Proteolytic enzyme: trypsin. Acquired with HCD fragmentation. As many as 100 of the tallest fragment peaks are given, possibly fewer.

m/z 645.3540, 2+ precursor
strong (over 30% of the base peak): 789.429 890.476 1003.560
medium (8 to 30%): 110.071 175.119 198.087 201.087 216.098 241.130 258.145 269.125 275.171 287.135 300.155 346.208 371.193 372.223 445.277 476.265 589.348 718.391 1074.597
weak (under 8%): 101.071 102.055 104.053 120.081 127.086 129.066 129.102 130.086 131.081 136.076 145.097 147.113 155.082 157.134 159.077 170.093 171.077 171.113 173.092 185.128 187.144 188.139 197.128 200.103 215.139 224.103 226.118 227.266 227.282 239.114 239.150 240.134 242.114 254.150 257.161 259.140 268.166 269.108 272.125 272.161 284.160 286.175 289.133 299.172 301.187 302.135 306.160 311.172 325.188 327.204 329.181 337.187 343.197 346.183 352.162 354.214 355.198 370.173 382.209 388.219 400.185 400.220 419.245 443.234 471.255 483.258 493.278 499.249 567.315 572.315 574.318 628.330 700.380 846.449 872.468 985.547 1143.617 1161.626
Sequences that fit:
1) AGSALTAEIGLMR	0.90
PTMs: none | Calculated monoisotopic mass: 1288.6809 Da | Mass error: +9.7 ppm | Share of listed intensity explained: 69% | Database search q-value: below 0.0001
Matched peaks: y1 (175.119); y2 (306.160); y3 (419.245); y4 (476.265); y5 (589.348); y6 (718.391); y7 (789.429); y8 (890.476); y9 (1003.560); y10 (1074.597); y11 (1161.626); b2 (129.066); b3 (216.098); b4 (287.135); b5 (400.220); y2-NH3 (289.133); y6-H2O (700.380); y8-H2O (872.468); y9-H2O (985.547); y9-H2O++ (493.278); y11-H2O (1143.617); b3-H2O (198.087); b4-H2O (269.125); b5-H2O (382.209); b6-H2O (483.258); a2 (101.071); a4 (259.140); a5 (372.223); internal-SA-CO (131.081); internal-TA-CO (145.097); internal-TA-H2O (155.082); internal-AL-CO (157.134); internal-SA (159.077); internal-IG (171.113); internal-TA (173.092); internal-AL (185.128); internal-LT-CO (187.144); internal-LT-H2O (197.128); internal-AE (201.087); internal-LT (215.139); internal-SAL-H2O (254.150); internal-ALT-H2O (268.166); internal-SAL (272.161); internal-ALT (286.175); internal-EIG (300.155); internal-TAE (302.135); internal-GSAL (329.181); internal-AEIG (371.193); E immonium (102.055); M immonium (104.053)